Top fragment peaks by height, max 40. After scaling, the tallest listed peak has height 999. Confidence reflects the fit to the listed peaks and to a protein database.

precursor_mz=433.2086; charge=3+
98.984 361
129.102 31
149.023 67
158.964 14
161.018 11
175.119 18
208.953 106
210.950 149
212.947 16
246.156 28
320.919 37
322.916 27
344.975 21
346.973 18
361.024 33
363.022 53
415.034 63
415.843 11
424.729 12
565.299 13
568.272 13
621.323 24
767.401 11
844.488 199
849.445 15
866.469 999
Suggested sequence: KDPSGTM[+15.9949]AIM[+15.9949]SK
P(correct): 60%
Close rivals: another sequence or form (confidence 40%)
Precursor neutral mass: 1296.604 Da
Peak assignments: 129.102 is y1-H2O, 565.299 is y5, 568.272 is b6-H2O

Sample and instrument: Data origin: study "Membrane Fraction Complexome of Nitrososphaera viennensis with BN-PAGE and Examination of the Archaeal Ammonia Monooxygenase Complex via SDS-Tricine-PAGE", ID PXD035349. The material is from Nitrososphaera viennensis EN76. Recorded for this sample: strain: EN76; material: membrane fraction; medium: freshwater medium with ammonium chloride and pyruvate; setting: continuous bioreactor culture; extract: n-dodecyl-beta-D-maltoside solubilised membrane proteins, gel bands. The digesting enzyme was trypsin. Data acquired on Q Exactive HF. Where isotope peaks gave a fragment's charge, it was converted to its singly charged m/z.